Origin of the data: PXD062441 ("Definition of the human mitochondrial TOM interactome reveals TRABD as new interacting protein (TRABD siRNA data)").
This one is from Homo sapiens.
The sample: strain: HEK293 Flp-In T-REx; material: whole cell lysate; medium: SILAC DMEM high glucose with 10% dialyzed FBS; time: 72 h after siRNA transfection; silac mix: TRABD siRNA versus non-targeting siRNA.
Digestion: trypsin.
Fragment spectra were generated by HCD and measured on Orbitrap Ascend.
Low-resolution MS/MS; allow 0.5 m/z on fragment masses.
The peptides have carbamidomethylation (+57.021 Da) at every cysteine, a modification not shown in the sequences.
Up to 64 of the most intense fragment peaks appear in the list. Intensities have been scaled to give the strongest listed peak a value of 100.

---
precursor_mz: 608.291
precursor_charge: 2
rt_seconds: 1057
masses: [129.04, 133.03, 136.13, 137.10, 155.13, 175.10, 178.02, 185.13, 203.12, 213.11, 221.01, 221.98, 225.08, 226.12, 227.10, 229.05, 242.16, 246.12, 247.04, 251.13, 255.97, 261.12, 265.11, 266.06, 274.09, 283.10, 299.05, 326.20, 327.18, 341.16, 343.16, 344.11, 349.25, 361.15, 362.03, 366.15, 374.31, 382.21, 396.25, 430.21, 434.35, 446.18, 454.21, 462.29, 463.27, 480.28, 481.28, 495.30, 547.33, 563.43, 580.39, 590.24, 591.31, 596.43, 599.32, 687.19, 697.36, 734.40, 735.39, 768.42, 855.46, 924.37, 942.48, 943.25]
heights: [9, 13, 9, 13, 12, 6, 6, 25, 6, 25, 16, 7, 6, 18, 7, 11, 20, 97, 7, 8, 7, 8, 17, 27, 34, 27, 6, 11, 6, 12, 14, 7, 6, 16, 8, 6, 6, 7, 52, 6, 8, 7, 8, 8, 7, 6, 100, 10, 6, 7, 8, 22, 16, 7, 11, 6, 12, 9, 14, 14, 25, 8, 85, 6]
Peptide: CLSSATDPQTK[Label:13C(6)15N(2)] [98%]
Modified residues: a heavy SILAC label on K11
Molecular formula: C42[13C]6H82N12[15N]2O20S
Theoretical neutral mass: 1214.5693 Da
Intensity explained: 49%
Bond coverage: 7 of 10
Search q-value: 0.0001
Source protein: Protein transport protein Sec31A (SEC31A, O94979)
Protein positions: 1130-1140
Measured neutral mass: 1214.567 Da
Peak annotations: 481.28: y4, 246.12: a2, 942.48: y9, 274.09: b2, 855.46: y8, 361.15: b3, 343.16: b3-18, 768.42: y7, 735.39: b7, 137.10: y1-18, 133.03: a1, 697.36: y6, 155.13: y1, 599.32: precursor-18^2+, 924.37: y9-18, 596.43: y5, 349.25: y6^2+, 366.15: y3-18, 430.21: b4-18